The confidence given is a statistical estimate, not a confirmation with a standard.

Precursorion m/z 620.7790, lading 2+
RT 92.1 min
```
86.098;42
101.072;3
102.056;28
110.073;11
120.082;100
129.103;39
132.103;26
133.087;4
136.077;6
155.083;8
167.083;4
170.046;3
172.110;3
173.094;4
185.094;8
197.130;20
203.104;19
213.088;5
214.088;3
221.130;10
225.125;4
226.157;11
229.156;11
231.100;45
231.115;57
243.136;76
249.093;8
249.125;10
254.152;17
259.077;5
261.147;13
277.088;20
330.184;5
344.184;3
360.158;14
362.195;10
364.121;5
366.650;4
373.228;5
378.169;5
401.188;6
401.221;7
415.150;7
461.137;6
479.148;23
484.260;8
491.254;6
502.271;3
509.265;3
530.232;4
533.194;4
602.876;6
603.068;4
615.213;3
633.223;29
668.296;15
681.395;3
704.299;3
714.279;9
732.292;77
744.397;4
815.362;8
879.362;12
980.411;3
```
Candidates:
1. M[+15.9949]ESDPGVFTEL (99%)
Mods: oxidation on M1
Monoisotopic mass: 1239.5329 Da
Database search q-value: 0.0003
Observed mass: 1239.543 Da
Order not shown by the fragments: M1-E2, P5-G6
Identified fragments:
```
86.098;42 [Imm-L/I]
101.072;3 [?]
102.056;28 [Imm-E]
110.073;11 [?]
120.082;100 [Imm-F]
129.103;39 [?]
132.103;26 [y1]
133.087;4 [?]
136.077;6 [?]
155.083;8 [int PG]
167.083;4 [?]
170.046;3 [?]
172.110;3 [?]
173.094;4 [?]
185.094;8 [?]
197.130;20 [?]
203.104;19 [int TE-CO]
213.088;5 [b2-CH4SO]
214.088;3 [?]
221.130;10 [int FT-CO]
225.125;4 [?]
226.157;11 [?]
229.156;11 [?]
231.100;45 [int TE]
231.115;57 [int FT-H2O]
243.136;76 [y2-H2O]
249.093;8 [a2]
249.125;10 [int FT]
254.152;17 [int PGV]
259.077;5 [b2-H2O]
261.147;13 [y2]
277.088;20 [b2]
330.184;5 [?]
344.184;3 [y3-H2O]
360.158;14 [int FTE-H2O]
362.195;10 [y3]
364.121;5 [b3]
366.650;4 [?]
373.228;5 [?]
378.169;5 [int FTE]
401.188;6 [?]
401.221;7 [int PGVF]
415.150;7 [b4-CH4SO]
461.137;6 [b4-H2O]
479.148;23 [b4]
484.260;8 [?]
491.254;6 [y4-H2O]
502.271;3 [int PGVFT]
509.265;3 [y4]
530.232;4 [?]
533.194;4 [?]
602.876;6 [?]
603.068;4 [?]
615.213;3 [b6-H2O]
633.223;29 [b6]
668.296;15 [b7-CH4SO]
681.395;3 [?]
704.299;3 [a7]
714.279;9 [b7-H2O]
732.292;77 [b7]
744.397;4 [y7-H2O]
815.362;8 [b8-CH4SO]
879.362;12 [b8]
980.411;3 [b9]
```

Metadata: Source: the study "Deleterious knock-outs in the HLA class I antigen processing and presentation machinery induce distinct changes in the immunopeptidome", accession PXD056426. The sample comes from Homo sapiens. Recorded for this sample: strain: HAP1; material: cultured cells; extract: HLA class I immunopeptides (W6/32 immunoprecipitation). The workflow contained no protease digestion step. MS2 spectra: HCD, acquired on Q Exactive HF.